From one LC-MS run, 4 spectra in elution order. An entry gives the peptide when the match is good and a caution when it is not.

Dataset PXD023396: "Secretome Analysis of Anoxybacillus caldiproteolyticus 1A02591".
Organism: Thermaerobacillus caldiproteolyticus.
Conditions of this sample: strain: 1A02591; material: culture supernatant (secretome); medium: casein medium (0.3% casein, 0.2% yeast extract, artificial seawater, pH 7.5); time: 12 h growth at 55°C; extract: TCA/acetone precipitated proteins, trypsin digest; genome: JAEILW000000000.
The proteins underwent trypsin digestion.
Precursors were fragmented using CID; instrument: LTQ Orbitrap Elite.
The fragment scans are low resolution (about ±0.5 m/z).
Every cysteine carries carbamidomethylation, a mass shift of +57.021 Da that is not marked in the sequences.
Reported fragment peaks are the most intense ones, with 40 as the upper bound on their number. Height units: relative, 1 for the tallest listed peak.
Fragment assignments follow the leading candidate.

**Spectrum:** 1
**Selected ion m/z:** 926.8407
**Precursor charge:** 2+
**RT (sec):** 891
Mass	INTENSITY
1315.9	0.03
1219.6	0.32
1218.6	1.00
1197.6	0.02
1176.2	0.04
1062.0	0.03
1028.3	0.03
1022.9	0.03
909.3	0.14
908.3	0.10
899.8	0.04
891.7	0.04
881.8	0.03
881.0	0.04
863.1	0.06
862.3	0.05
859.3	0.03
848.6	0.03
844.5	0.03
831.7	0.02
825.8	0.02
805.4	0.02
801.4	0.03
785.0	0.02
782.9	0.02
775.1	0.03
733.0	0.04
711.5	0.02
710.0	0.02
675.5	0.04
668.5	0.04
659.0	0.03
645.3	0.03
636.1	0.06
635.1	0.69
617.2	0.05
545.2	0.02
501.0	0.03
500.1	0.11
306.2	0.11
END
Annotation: none made
Best match: unidentified

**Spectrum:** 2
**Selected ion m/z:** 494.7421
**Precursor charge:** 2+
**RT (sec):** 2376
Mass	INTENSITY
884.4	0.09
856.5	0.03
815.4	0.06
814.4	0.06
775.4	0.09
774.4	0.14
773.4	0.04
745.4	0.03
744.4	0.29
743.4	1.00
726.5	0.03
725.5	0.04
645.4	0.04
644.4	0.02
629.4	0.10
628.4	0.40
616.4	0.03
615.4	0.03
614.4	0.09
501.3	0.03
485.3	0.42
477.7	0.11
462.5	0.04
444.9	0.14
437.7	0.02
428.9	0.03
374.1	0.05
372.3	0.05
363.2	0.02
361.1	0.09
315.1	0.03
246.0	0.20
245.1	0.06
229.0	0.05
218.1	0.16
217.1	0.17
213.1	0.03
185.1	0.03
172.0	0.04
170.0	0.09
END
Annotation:
m/z 743.4: y7+
m/z 485.3: parent-H2O++
m/z 628.4: y6+
m/z 744.4: y7+ M+1
m/z 246.0: b2+
m/z 629.4: y6+ M+1
m/z 361.1: b3+
m/z 814.4: a8+
m/z 372.3: y7++
m/z 229.0: b2-NH3+
m/z 725.5: y7-H2O+
m/z 856.5: y8-H2O+
m/z 437.7: y8++
Best match: NMDPELAAK
Probability: 0.80
Also possible: -

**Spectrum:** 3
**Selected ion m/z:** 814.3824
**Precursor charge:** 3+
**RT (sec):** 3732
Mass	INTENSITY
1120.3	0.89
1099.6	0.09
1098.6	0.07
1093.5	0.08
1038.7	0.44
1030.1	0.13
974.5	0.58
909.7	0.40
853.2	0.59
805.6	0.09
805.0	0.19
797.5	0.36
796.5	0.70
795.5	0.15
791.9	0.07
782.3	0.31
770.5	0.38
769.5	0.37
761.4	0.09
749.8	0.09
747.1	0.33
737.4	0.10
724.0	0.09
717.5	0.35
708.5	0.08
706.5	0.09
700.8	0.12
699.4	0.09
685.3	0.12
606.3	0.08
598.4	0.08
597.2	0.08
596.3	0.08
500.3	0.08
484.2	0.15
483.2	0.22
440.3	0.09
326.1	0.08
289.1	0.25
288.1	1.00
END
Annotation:
m/z 1120.3: y20++
m/z 853.2: y16++
m/z 974.5: y18++
m/z 1038.7: y19++
m/z 909.7: y17++
m/z 717.5: y13++
m/z 747.1: y20+++
m/z 782.3: y14++ or b15-H2O++
m/z 737.4: b6+
m/z 440.3: b8++
m/z 596.3: a5+
m/z 606.3: b5-H2O+
m/z 708.5: y13-H2O++
Best match: AMYEELAAEGEENSGTHALYKK
Probability: 0.90
Also possible: -

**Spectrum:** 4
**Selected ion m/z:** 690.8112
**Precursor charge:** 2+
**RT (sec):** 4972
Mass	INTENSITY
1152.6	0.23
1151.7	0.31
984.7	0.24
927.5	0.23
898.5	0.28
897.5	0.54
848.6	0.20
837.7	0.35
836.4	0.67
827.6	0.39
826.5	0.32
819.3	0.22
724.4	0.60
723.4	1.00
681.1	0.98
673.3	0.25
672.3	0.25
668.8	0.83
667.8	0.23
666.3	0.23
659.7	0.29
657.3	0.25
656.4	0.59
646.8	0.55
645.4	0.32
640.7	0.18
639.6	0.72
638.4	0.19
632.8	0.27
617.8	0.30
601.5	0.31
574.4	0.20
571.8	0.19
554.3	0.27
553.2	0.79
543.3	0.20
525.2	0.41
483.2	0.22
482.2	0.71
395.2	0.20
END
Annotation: none made
Best match: unassigned